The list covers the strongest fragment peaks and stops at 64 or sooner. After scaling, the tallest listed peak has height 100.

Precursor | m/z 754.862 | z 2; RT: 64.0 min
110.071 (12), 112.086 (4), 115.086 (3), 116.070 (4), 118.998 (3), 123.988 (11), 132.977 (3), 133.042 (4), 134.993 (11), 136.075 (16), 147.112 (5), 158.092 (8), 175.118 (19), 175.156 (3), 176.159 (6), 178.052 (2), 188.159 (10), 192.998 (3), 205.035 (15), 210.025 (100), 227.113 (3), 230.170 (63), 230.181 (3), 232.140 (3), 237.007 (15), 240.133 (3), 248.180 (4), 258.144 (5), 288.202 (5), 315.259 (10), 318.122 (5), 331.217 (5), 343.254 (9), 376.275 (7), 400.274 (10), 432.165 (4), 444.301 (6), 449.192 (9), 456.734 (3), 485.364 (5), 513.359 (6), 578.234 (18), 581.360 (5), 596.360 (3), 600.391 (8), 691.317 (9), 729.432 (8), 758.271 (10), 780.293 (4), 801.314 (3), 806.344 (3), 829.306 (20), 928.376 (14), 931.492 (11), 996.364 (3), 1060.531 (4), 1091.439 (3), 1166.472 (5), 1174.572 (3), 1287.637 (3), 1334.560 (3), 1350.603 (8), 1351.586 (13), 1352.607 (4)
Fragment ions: y1 +R 175.118, y3 +NC[Carbamidomethyl] 449.192, y4 +E 578.234, y6 +SD 780.293, y8 +SE 996.364, y10 +GL 1166.472, b1 +[TMT6plex]-L 343.254, b2 +G 400.274, b3 +L 513.359, b4 +S 600.391, b5 +E 729.432, b7 +SD 931.492, b8 +E 1060.531, b9 +N 1174.572, y1-17 158.092, y2-17 318.122, y3-17 432.165, y9-18 1091.439, a1 315.259, a3 485.364, int(GLS-18) 240.133, int(GLS) 258.144, immonium R-17 112.086, immonium C(cam) 133.042, intact tag 230.170
Proposed peptide: [TMT6plex]-LGLSESDENC[Carbamidomethyl]R
Confidence: 0.99
Modified residues: a TMT 6/10/11-plex tag on the N-terminus and carbamidomethylation on C10
Chemical formula: C57[13C]4H102N17[15N]O24S
Explained intensity: 39%
Bond coverage: 9 of 10
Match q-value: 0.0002
Observed mass: 1507.709 Da
Residues whose order the peaks leave open: S6-D7

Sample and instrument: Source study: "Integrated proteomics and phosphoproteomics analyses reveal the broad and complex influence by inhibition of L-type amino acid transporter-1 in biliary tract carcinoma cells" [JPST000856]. The sample was obtained from Homo sapiens. Sample details: strain: KKU-100; material: biliary tract cancer cells; extract: whole proteome. The protease here was trypsin. Run on Q Exactive.